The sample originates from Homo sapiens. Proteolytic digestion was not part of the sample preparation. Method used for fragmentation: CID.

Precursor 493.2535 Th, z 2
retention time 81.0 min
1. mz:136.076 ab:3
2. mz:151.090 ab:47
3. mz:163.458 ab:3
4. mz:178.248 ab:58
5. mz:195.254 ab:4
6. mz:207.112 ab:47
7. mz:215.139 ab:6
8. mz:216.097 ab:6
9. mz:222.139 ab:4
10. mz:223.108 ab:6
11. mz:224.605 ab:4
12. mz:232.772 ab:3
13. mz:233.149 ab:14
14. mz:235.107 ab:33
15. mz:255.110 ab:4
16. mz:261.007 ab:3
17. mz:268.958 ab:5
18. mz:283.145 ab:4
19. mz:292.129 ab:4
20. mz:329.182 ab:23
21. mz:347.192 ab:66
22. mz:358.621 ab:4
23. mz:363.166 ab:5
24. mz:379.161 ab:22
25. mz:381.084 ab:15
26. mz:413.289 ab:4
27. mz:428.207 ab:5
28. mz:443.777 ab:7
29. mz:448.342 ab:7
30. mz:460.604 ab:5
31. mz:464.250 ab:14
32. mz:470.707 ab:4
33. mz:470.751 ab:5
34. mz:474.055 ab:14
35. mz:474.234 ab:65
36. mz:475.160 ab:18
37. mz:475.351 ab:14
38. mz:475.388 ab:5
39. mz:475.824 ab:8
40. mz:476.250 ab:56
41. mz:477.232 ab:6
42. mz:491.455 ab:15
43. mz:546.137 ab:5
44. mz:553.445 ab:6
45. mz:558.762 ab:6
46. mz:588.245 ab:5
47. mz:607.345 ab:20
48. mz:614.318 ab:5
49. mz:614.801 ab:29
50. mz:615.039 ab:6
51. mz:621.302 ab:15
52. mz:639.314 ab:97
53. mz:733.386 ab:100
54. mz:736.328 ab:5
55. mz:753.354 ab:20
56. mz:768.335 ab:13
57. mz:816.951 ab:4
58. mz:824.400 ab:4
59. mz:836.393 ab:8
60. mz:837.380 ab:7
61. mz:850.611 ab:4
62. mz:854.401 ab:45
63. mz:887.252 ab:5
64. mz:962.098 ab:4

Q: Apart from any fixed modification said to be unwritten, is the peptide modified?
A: None.

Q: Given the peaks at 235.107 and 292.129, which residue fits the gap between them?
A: Taking the difference yields 57.022, in agreement with glycine (G), residue mass 57.021.

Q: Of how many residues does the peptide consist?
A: Residues: 9.

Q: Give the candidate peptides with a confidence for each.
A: AYGSLFNTI (0.99)

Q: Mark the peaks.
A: [(233.15, "y2 +TI"), (347.19, "y3 +N"), (607.35, "y5 +LF"), (235.11, "b2 +AY"), (292.13, "b3 +G"), (379.16, "b4 +S"), (639.31, "b6 +LF"), (753.35, "b7 +N"), (854.40, "b8 +T"), (215.14, "y2-H2O"), (329.18, "y3-H2O"), (476.25, "y4-H2O"), (477.23, "y4-NH3"), (733.39, "y7-H2O"), (474.23, "b5-H2O"), (621.30, "b6-H2O"), (736.33, "b7-NH3"), (836.39, "b8-H2O"), (837.38, "b8-NH3"), (207.11, "a2"), (216.10, "internal NT"), (363.17, "internal FNT"), (136.08, "immonium Y")]

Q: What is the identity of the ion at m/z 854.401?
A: Peak at m/z 854.401, assigned b8: the first 8 residues (AYGSLFNT), charge 1+.

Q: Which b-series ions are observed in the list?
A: b2, b3, b4, b6, b7 and b8.

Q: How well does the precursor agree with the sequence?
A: The calculated value is m/z 493.2531, and the resulting error is +0.8 ppm.

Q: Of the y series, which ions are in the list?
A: y2, y3 and y5.